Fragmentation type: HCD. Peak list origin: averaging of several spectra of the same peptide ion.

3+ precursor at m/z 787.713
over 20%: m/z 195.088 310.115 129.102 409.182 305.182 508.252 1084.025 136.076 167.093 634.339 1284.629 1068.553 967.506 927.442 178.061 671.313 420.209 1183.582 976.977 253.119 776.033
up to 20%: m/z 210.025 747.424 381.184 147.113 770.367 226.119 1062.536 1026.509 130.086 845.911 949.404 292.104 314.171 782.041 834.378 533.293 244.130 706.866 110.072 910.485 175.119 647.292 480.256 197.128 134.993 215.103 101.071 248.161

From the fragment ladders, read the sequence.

The precursor at m/z 787.713, charge 3+, has a neutral mass of 2360.117 Da.

Reading the y ions from the C-terminus, with water plus a proton (19.018) as the start:
y1 147.113: +128.095 = K
y2 248.161: +101.048 = T
y3 305.182: +57.021 = G
y4 420.209: +115.027 = D
y5 533.293: +113.084 = L/I
y6 634.339: +101.046 = T
y7 747.424: +113.085 = L/I
y8 910.485: +163.061 = Y
y9 967.506: +57.021 = G
y10 1068.553: +101.047 = T
y11 1183.582: +115.029 = D
y12 1284.629: +101.047 = T
Step from the final y ion to the whole peptide (MH+): 1076.50 = a gap of unknown composition

b ions read from the N-terminal end; the starting point is a proton (1.007):
b2 195.088: +194.081 = tentatively G + H, order unknown
b3 310.115: +115.027 = D
b4 409.182: +99.067 = V
b5 508.252: +99.070 = V
b6 671.313: +163.061 = Y
b7 834.378: +163.065 = Y
b8 949.404: +115.026 = D

The complement of y 1284.629 lies 128.10 from b 949.404: K

These steps get as far as (194.081 Da)DVVYYDKTDTGYLTLDGTK, leaving the gaps open. Any L could be I.

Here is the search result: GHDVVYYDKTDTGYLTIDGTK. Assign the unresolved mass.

194.081: GH, 194.080 by calculation
The whole peptide comes to 2360.117 Da, against 2360.117 measured.

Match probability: 99%
Peak identities:
147.113	y1 +K
248.161	y2 +T
305.182	y3 +G
420.209	y4 +D
533.293	y5 +I
634.339	y6 +T
747.424	y7 +L
910.485	y8 +Y
967.506	y9 +G
1068.553	y10 +T
1183.582	y11 +D
1284.629	y12 +T
706.866	y13^2 +K
845.911	y15^2 +YD
927.442	y16^2 +Y
976.977	y17^2 +V
1026.509	y18^2 +V
1084.025	y19^2 +D
195.088	b2 +GH
310.115	b3 +D
409.182	b4 +V
508.252	b5 +V
671.313	b6 +Y
834.378	b7 +Y
949.404	b8 +D
647.292	b11^2 +KTD
129.102	y1-18
130.086	y1-17
292.104	b3-18
167.093	a2
381.184	a4
480.256	a5
782.041	precursor-17^3
215.103	DV internal
244.130	DK internal
314.171	DVV internal
110.072	imm(H)
136.076	imm(Y)